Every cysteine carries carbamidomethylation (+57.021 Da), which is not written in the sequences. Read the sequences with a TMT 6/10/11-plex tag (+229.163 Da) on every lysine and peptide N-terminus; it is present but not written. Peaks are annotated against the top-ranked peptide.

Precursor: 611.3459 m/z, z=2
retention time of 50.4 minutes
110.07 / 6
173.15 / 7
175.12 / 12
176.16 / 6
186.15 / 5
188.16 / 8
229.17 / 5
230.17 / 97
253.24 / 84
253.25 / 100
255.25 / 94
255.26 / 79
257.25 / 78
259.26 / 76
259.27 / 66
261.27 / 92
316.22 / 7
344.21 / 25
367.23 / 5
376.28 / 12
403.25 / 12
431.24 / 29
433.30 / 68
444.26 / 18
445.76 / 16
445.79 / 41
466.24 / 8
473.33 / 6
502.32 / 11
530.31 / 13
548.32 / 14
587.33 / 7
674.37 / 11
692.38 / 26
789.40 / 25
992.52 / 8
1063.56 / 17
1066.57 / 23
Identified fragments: 376.28 is y1 +K, 433.30 is y2 +G, 548.32 is y3 +N(+0.98), 692.38 is y5 +GS, 344.21 is b1 +N, 431.24 is b2 +S, 530.31 is b3 +V, 587.33 is b4 +G, 674.37 is b5 +S, 789.40 is b6 +N(+0.98), 316.22 is a1, 403.25 is a2, 502.32 is a3, 230.17 is tag ion
Top candidate: NSVGSN(+0.98)GK
Chance of being right: 99%
Modified residues: deamidation on N6
Formula: C45[13C]8H90N12[15N]2O18
Precursor error: +0.5 ppm
From protein: AB hydrolase-1 domain-containing protein (MGAL_10B034097, A0A8B6CGV0)
Position in protein: 246-253
Taxon: Mytilus galloprovincialis
Order not shown by the fragments: none

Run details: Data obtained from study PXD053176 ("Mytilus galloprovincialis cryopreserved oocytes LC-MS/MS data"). Species of origin: Mytilus galloprovincialis. Sample conditions: material: oocytes; multiplexed conditions: seawater control, DMSO 1.5 M, ethylene glycol 1.5 M, each cryoprotectant with flash freezing or monitored slow freezing; fraction: 3. Cleavage enzyme: trypsin. Measurements were performed with LTQ Orbitrap Elite as the instrument.